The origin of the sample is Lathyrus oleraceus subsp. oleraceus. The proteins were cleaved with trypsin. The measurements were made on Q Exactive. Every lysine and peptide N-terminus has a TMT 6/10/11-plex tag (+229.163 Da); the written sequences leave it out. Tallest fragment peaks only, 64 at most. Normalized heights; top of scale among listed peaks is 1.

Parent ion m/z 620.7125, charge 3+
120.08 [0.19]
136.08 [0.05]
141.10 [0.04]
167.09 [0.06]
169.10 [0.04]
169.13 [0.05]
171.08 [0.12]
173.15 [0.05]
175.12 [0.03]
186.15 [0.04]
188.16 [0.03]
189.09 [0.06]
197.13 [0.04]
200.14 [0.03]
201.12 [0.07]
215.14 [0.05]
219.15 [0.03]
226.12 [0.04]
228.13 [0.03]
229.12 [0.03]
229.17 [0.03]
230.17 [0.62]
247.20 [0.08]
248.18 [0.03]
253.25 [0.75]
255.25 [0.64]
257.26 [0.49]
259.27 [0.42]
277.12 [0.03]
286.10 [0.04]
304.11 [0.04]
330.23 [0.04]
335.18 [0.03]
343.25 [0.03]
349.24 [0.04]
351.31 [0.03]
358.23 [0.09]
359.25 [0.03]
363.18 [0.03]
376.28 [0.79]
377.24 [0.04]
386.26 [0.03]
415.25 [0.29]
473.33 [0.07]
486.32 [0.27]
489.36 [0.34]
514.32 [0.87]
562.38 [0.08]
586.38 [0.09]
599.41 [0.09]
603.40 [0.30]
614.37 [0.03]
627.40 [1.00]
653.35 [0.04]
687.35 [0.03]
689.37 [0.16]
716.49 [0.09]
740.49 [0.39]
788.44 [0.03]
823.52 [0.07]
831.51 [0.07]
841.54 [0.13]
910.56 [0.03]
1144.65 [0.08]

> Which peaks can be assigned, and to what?
y1 376.28; y2 489.36; y3 603.40; y4 716.49; y5 831.51; b1 358.23; b2 415.25; b3 514.32; b4 627.40; b5 740.49; b6 841.54; b9 1144.65; y1-NH3 359.25; y3-NH3 586.38; b6-H2O 823.52; b7-H2O 910.56; a1 330.23; a3 486.32; a4 599.41; int(TS-H2O) 171.08; int(TS) 189.09; int(LT-H2O) 197.13; int(LN-CO) 200.14; int(DL-CO) 201.12; int(LT) 215.14; int(LN) 228.13; int(DL) 229.12; int(STD-H2O) 286.10; int(STD) 304.11; whole tag 230.17

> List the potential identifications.
QGVILTSTDLNIK, very strong